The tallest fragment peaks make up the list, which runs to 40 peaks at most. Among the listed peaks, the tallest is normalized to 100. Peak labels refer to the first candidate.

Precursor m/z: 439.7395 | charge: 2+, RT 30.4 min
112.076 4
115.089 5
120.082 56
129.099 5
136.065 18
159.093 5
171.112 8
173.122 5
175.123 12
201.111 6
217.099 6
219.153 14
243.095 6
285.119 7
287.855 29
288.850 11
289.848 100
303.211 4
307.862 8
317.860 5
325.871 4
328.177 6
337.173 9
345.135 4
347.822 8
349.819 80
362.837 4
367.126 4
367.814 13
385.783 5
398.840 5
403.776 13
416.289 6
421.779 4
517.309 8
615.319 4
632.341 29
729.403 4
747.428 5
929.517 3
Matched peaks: 303.211 y2 +RK, 517.309 y4 +DV, 632.341 y5 +D, 615.319 y5-NH3, 219.153 a2, 120.082 imm. F
Assignment: FVDDVRK
P(correct): 90%
Elemental formula: C39H63N11O12
Monoisotopic mass: 877.4658 Da
Error: -1.5 ppm
Share of listed intensity explained: 22%
Protein match: Transposase (Cgl2761, Q8NM21)
Protein positions: 6-12
Protein's organism: Corynebacterium glutamicum

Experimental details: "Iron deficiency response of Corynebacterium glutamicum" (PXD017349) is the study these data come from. The sample under study is from Corynebacterium glutamicum ATCC 13032. Sample conditions: strain: ATCC 13032; genotype: wild type; material: cells; medium: glucose minimal medium; time: late exponential phase; treatment: regular iron; dose: 36 µM iron. The proteins were cleaved with trypsin. The data come from TripleTOF 6600.